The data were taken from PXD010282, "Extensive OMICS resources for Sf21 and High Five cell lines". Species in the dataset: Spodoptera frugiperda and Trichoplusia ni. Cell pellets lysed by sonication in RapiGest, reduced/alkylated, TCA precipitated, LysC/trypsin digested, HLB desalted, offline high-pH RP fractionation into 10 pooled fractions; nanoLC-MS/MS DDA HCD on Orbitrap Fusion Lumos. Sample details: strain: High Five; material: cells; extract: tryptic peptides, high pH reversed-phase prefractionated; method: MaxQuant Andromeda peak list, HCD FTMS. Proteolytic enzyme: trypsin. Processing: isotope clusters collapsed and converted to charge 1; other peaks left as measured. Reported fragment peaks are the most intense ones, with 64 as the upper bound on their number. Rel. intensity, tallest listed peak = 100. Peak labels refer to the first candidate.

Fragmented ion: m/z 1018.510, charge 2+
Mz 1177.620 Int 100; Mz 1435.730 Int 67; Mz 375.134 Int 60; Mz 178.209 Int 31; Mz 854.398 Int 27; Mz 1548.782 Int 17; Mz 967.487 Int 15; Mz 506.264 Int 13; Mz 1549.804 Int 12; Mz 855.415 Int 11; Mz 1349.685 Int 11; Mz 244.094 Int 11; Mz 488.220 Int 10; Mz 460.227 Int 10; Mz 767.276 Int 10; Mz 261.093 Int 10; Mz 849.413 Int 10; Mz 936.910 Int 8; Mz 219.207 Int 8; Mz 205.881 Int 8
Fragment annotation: 506.264 is y(5)+; 854.398 is y(8)+; 967.487 is y(9)+; 1177.620 is y(11)+; 1435.730 is y(14)+; 1548.782 is y(15)+; 261.093 is b(2)+; 375.134 is b(3)+; 488.220 is b(4)+; 460.227 is a(4)+; 244.094 is internal-EN
Call: MENILSGNPLLNYASSGQK
Confidence in the match: fairly confident
Next best: MENILSGNPLLNYSSAGQK (doubtful)
The evidence is split between these peptides.
Intensity explained: 76%
Bonds covered: 8 of 18
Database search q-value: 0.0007
From protein: Protein CWC15 homolog (LOC113501460, A0A7E5WCG1)
Position in protein: 150-168
Organism: Trichoplusia ni
Observed mass: 2035.005 Da
Residues the ladder does not order: M1-E2, S6-N8, P9-L10, N12-A14, S15-K19